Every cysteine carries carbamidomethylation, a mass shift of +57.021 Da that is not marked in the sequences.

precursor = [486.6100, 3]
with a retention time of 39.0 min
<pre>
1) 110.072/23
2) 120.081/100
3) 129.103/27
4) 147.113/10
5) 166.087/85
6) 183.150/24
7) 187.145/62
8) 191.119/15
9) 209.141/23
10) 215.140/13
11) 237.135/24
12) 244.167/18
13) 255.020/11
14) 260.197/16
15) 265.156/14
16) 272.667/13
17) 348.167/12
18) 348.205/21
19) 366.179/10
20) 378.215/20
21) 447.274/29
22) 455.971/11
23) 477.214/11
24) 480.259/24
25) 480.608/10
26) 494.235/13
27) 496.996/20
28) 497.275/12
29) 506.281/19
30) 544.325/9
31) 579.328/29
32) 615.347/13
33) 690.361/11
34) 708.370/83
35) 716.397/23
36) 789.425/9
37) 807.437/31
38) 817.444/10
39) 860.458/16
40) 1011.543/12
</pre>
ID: PIHVPPTTENKPK
ID confidence: 99%
Modified residues: none
Monoisotopic mass: 1456.8038 Da
Precursor mass error: +3.0 ppm
Neutral mass: 1456.808 Da
Explained peaks:
- 147.113: y1
- 244.167: y2
- 615.347: y5
- 716.397: y6
- 817.444: y7
- 1011.543: y9
- 506.281: y9^2
- 348.205: b3
- 447.274: b4
- 544.325: b5
- 272.667: b5^2
- 129.103: y1-H2O
- 497.275: y9-H2O^2
- 183.150: a2
- 480.608: precursor-H2O^3
- 110.072: imm(H)

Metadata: organism=Homo sapiens. Fragmentation type: HCD.